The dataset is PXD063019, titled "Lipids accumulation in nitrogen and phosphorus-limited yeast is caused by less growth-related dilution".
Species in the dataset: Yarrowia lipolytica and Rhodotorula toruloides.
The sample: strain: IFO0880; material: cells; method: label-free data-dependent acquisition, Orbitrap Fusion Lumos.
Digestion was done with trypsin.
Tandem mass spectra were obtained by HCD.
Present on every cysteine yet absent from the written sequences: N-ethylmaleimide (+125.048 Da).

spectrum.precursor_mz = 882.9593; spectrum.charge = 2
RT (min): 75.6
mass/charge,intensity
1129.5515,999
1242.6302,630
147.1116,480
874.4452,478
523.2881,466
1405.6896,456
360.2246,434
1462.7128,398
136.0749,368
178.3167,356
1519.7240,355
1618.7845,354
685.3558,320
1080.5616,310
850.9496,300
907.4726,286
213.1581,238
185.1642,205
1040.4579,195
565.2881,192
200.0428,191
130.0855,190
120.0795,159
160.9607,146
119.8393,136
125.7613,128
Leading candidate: RFFYAPAFEIYGGVK
Certainty: firm
Lower-ranked matches: -
Chemical formula: C88H121N19O20 | Monoisotopic mass: 1763.9035 Da | Mass error: +0.3 ppm | Bond coverage: 7 of 14 | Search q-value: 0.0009 | Neutral mass: 1763.904 Da
Matched peaks: 120.0795 imm. F; 130.0855 y1-NH3; 136.0749 imm. Y; 147.1116 y1; 360.2246 y4; 523.2881 y5; 565.2881 b9++; 685.3558 b5; 874.4452 precursor-NH3++; 1080.5616 y10; 1129.5515 b9; 1242.6302 b10; 1405.6896 b11; 1462.7128 b12; 1519.7240 b13; 1618.7845 b14